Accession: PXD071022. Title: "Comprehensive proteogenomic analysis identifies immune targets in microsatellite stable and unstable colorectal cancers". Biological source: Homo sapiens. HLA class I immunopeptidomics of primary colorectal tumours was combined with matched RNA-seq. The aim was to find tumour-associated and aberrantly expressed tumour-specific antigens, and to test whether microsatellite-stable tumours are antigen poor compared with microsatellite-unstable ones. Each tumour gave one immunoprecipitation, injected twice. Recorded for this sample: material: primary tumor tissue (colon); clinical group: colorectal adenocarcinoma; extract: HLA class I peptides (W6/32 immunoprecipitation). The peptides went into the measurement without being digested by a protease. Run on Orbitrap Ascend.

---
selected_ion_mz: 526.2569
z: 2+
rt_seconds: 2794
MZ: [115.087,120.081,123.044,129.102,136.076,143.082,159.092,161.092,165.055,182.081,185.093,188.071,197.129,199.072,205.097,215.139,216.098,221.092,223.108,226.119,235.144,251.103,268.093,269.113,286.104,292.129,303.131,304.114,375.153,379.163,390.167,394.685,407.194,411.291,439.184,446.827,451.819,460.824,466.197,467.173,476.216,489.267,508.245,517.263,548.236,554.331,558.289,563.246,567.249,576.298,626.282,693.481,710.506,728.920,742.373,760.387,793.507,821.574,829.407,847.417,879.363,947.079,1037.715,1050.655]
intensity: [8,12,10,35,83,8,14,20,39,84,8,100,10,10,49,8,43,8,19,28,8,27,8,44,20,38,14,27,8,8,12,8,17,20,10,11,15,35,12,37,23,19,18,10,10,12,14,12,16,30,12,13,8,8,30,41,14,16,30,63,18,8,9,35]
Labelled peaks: 205.097 y1 +W, 292.129 y2 +S, 379.163 y3 +S, 476.216 y4 +P, 563.246 y5 +S, 489.267 b5, 576.298 b6 +S, 760.387 b8 +PS, 847.417 b9 +S, 558.289 b6-H2O, 742.373 b8-H2O, 829.407 b9-H2O, 159.092 immonium W
Suggested sequence: KSSSVSPSSW (confidence 0.99)
Mods: none
Chemical formula: C45H70N12O17
Calculated monoisotopic mass: 1050.4982 Da
Precursor error: +1.0 ppm
Explained intensity: 26%
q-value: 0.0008
Source protein: Chromosome alignment-maintaining phosphoprotein 1 (CHAMP1, Q96JM3)
Location: 371-380
Species: Homo sapiens
Precursor neutral mass: 1050.499 Da